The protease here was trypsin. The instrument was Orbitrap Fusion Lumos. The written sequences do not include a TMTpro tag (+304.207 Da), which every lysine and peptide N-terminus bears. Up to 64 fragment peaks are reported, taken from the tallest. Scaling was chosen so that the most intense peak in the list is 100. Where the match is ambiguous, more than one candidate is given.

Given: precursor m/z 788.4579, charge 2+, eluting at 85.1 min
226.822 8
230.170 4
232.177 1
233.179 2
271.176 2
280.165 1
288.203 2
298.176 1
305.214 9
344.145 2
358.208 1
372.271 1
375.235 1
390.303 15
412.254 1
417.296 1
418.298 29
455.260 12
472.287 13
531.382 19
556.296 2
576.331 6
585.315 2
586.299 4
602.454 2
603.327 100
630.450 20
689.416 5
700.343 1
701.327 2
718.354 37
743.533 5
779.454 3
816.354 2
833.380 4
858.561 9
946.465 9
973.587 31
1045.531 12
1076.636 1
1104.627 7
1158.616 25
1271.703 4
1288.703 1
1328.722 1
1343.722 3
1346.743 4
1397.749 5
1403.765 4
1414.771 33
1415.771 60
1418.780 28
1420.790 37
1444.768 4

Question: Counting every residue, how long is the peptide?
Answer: 11 amino acid residues.

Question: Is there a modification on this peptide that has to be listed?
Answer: No, there is none to report.

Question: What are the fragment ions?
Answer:
ion	m/z
y2	288.203
y3	375.235
y4	472.287
y5	603.327
y6	718.354
y7	833.380
y8	946.465
y9	1045.531
y10	1158.616
b1	418.298
b2	531.382
b3	630.450
b4	743.533
b5	858.561
b6	973.587
b7	1104.627
b9	1288.703
y2-NH3	271.176
y3-NH3	358.208
y4-NH3	455.260
y5-H2O	585.315
y5-NH3	586.299
y6-H2O	700.343
y6-NH3	701.327
y7-NH3	816.354
a1	390.303
a3	602.454
a7	1076.636
parent-H2O++	779.454
PSI-H2O internal	280.165
PSI internal	298.176
IDD internal	344.145
cleaved tag	305.214

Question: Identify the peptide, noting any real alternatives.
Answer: ILVIDDMPSIR
Posterior probability: 0.99
Next best: n/a

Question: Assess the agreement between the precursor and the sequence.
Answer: m/z calculated: 788.4586. Resulting error: -0.9 ppm.

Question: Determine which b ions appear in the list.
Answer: b1, b2, b3, b4, b5, b6, b7 and b9.

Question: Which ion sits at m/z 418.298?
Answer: It is b1 at m/z 418.298: the first residue (I), charge 1+.